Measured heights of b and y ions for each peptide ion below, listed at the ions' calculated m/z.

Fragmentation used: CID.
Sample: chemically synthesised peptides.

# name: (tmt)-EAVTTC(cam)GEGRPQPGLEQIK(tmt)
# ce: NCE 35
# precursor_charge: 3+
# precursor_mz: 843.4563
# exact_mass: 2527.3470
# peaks
[726.430,999] "y11 2+",
[1077.508,680] "b8",
[1085.578,597] "y18 2+",
[1000.525,541] "y16 2+",
[819.462,416] "y13 2+",
[1013.619,305] "y7",
[1238.731,291] "y9",
[645.819,278] "b10 2+",
[376.276,250] "y1",
[835.412,250] "b14 2+",
[758.375,236] "b12 2+",
[1050.059,236] "y17 2+",
[430.250,222] "b2",
[617.418,208] "y3",
[956.475,180] "b16 2+",
[529.318,166] "b3",
[1020.505,166] "b17 2+",
[790.952,153] "y12 2+",
[950.001,153] "y15 2+",
[806.901,139] "b13 2+",
[359.213,125] "b1",
[731.414,125] "b5",
[891.444,125] "b6",
[507.313,111] "y7 2+",
[948.466,111] "b7",
[489.360,83] "y2",
[630.366,83] "b4",
[746.461,83] "y4",
[916.567,83] "y6",
[619.869,69] "y9 2+",
[899.478,69] "y14 2+",
[1141.678,69] "y8",
[1290.631,55] "b10",
[1515.742,55] "b12",
[571.343,42] "y8 2+",
[859.545,42] "y5",
[1134.530,42] "b9",
[697.919,28] "y10 2+",
[1451.853,28] "y11",
[694.346,14] "b11 2+"

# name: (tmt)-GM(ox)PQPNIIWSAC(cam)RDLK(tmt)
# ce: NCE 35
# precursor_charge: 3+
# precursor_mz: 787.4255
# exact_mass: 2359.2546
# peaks
[489.360,999] "y2",
[760.488,999] "y4",
[756.391,500] "b5",
[851.469,500] "y12 2+",
[936.458,500] "b14 2+",
[964.025,500] "y14 2+"

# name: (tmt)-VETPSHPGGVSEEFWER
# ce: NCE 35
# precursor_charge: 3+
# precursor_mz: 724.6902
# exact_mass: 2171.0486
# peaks
[646.799,999] "y11 2+",
[880.473,519] "b6",
[1292.591,400] "y11",
[743.414,250] "b5",
[982.427,250] "y7",
[559.329,180] "b3",
[715.328,170] "y12 2+",
[489.266,150] "b7 2+",
[595.822,130] "b10 2+",
[440.740,120] "b6 2+",
[637.309,110] "y4",
[703.859,100] "b12 2+",
[458.281,90] "b2",
[1138.516,80] "y9",
[1195.538,80] "y10",
[766.352,70] "y5",
[768.381,70] "b13 2+",
[895.394,60] "y6",
[517.777,50] "b8 2+",
[999.476,50] "b16 2+",
[490.241,40] "y3",
[546.288,40] "b9 2+",
[841.915,40] "b14 2+",
[857.895,40] "y15 2+",
[329.239,30] "b1",
[639.338,30] "b11 2+",
[656.382,30] "b4",
[1081.495,30] "y8",
[304.162,20] "y2",
[541.251,20] "y8 2+",
[807.371,20] "y14 2+",
[922.416,20] "y16 2+",
[934.954,20] "b15 2+",
[1091.568,20] "b9"

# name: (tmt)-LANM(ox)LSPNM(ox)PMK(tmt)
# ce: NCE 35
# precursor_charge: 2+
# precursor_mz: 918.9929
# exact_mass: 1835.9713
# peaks
[875.486,999] "b6",
[962.500,849] "y6",
[604.369,699] "y3",
[788.454,549] "b5",
[1049.532,500] "y7",
[376.276,350] "y1",
[675.370,250] "b4",
[1233.617,250] "b9",
[343.254,200] "b1",
[414.291,200] "b2",
[528.334,200] "b3",
[865.447,150] "y5",
[1086.582,150] "b8",
[1162.616,150] "y8",
[1461.710,150] "b11",
[751.404,100] "y4",
[1423.694,100] "y10",
[1494.732,100] "y11",
[747.869,50] "y11 2+",
[1309.652,50] "y9"

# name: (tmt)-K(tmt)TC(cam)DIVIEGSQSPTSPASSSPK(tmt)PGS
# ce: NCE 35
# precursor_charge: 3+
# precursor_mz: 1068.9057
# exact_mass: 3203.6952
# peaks
[888.982,999] "b12 2+",
[963.533,678] "b4",
[1143.621,666] "y10",
[1031.548,586] "b15 2+",
[1015.516,539] "y19 2+",
[1428.753,494] "y13",
[714.435,402] "y5",
[845.466,390] "b11 2+",
[1046.568,379] "y9",
[975.531,321] "y8",
[709.410,287] "b8 2+",
[888.499,253] "y7",
[988.032,241] "b14 2+",
[801.467,218] "y6",
[958.974,207] "y18 2+",
[588.347,195] "b6 2+",
[644.889,195] "b7 2+",
[1115.593,195] "b17 2+",
[1246.141,184] "b20 2+",
[781.437,172] "b10 2+",
[865.942,172] "y16 2+",
[1515.785,172] "y14",
[482.270,161] "b4 2+",
[1230.653,161] "y11",
[1175.686,138] "b6",
[1288.770,138] "b7",
[822.426,126] "y15 2+",
[937.508,126] "b13 2+",
[1776.957,126] "b12",
[737.921,115] "b9 2+",
[758.396,115] "y14 2+",
[894.452,115] "y17 2+",
[1202.625,103] "b19 2+",
[1417.812,103] "b8",
[538.812,80] "b5 2+",
[1159.109,80] "b18 2+",
[572.314,69] "y10 2+",
[587.428,69] "b1",
[1689.925,69] "b11",
[848.506,57] "b3",
[617.382,46] "y4",
[688.476,46] "b2",
[1473.297,46] "b22 2+",
[1474.834,46] "b9",
[1561.866,46] "b10",
[344.742,34] "b2 2+",
[1076.617,34] "b5",
[1121.592,34] "y21 2+",
[1331.700,34] "y12",
[1787.897,34] "y17",
[488.269,23] "y8 2+",
[615.830,23] "y11 2+",
[1080.075,23] "b16 2+",
[1179.105,23] "y22 2+",
[1259.121,23] "y23 2+",
[1294.667,23] "b21 2+",
[1550.334,23] "b24 2+",
[1643.844,23] "y15",
[1916.940,23] "y18",
[1975.057,23] "b14",
[401.237,11] "y6 2+",
[424.757,11] "b3 2+",
[444.753,11] "y7 2+",
[523.788,11] "y9 2+",
[666.354,11] "y12 2+"

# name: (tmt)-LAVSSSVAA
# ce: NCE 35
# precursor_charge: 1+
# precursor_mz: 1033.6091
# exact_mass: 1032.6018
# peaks
[944.561,999] "b8",
[873.524,789] "b7",
[774.456,509] "b6",
[513.360,260] "b3",
[687.424,170] "b5",
[414.291,160] "b2",
[600.392,150] "b4",
[343.254,70] "b1"